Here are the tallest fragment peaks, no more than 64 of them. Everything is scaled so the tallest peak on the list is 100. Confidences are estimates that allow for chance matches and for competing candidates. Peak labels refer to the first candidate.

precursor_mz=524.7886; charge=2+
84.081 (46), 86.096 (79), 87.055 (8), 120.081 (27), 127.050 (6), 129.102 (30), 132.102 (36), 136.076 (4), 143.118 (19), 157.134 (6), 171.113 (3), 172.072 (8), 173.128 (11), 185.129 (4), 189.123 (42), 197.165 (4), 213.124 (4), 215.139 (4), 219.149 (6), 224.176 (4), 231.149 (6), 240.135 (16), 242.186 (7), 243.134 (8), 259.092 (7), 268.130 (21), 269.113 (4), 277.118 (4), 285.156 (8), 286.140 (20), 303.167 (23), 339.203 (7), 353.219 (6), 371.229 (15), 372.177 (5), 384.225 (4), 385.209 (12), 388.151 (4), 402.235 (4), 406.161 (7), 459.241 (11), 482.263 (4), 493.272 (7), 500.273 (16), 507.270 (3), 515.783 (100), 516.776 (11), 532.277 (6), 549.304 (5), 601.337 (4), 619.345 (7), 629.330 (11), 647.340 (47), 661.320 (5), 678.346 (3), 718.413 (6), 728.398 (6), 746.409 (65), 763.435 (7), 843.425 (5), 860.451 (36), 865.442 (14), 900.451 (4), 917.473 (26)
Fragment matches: 132.102 y1; 189.123 y2; 303.167 y3; 402.235 y4; 549.304 y5; 678.346 y6; 242.186 b2; 371.229 b3; 500.273 b4; 647.340 b5; 746.409 b6; 860.451 b7; 917.473 b8; 459.241 b8(2+); 171.113 y2-H2O; 285.156 y3-H2O; 286.140 y3-NH3; 384.225 y4-H2O; 385.209 y4-NH3; 532.277 y5-NH3; 661.320 y6-NH3; 224.176 b2-H2O; 353.219 b3-H2O; 482.263 b4-H2O; 629.330 b5-H2O; 728.398 b6-H2O; 843.425 b7-NH3; 900.451 b8-NH3; 619.345 a5; 718.413 a6; 515.783 precursor-H2O(2+); 172.072 int(NG); 215.139 int(LE-CO); 243.134 int(LE); 259.092 int(EE); 277.118 int(EF); 372.177 int(LEE); 388.151 int(EEF-H2O); 406.161 int(EEF); 84.081 Imm-K-NH3; 86.096 Imm-L/I; 87.055 Imm-N; 120.081 Imm-F
Hits: {"KLEEFVNGL": 0.99}
Molecular formula: C48H77N11O15
Calculated mass: 1047.5601 Da
Explained intensity: 80%
Backbone bonds with an ion: 7 of 8
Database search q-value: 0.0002
Protein match: Regulation of nuclear pre-mRNA domain-containing protein 2 (RPRD2, Q5VT52)
Protein positions: 249-257
Stretches of unproven order: K1-L2

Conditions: The sample under study is from Homo sapiens. Experimental condition: run type: fraction series; strain: SK-N-MC expressing HLA-A*02:01; material: cells; health: Ewing sarcoma; treatment: interferon gamma; dose: 100 IU/mL; time: 24 h; extract: HLA class I peptides (bb7.2 immunoprecipitation); fraction: 2. Was there a digestion step? No, the peptides were measured without protease treatment. Which instrument and fragmentation? Orbitrap Fusion and HCD.